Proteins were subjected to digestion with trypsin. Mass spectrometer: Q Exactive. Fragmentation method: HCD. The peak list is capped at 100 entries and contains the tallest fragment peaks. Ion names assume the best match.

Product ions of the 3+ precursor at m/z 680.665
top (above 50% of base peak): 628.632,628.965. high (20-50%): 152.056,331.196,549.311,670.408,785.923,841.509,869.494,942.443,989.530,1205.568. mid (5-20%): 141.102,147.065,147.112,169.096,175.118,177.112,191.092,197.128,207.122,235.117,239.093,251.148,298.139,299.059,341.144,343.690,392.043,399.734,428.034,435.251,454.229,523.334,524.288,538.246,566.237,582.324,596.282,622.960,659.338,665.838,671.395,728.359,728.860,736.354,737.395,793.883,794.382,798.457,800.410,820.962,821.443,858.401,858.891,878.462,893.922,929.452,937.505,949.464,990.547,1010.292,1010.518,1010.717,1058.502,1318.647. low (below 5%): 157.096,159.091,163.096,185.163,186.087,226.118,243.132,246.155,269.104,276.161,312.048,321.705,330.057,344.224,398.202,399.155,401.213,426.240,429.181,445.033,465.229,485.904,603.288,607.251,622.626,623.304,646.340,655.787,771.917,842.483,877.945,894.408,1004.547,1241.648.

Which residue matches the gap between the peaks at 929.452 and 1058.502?
The distance between the peaks is 129.050, which fits the residue mass of glutamate (E), 129.043.

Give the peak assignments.
y1 +R 175.118 | y5 549.311 | y6²⁺ +H 343.690 | y8 +GG 800.410 | y9 +E 929.452 | y9²⁺ 465.229 | y10 +E 1058.502 | y11 +F 1205.568 | y11²⁺ 603.288 | y12 +I 1318.647 | y13²⁺ +H 728.359 | y14²⁺ +M 793.883 | y15²⁺ +E 858.401 | y16²⁺ +A 893.922 | y16³⁺ 596.282 | y17²⁺ +P 942.443 | y17³⁺ 628.632 | b2 +GV 157.096 | b5 +PAE 454.229 | y17³⁺ 13C 628.965 | y13²⁺ 13C 728.860 | y14²⁺ 13C 794.382

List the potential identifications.
  GVPAEMHIFEEGGHGFGLR, probability 99%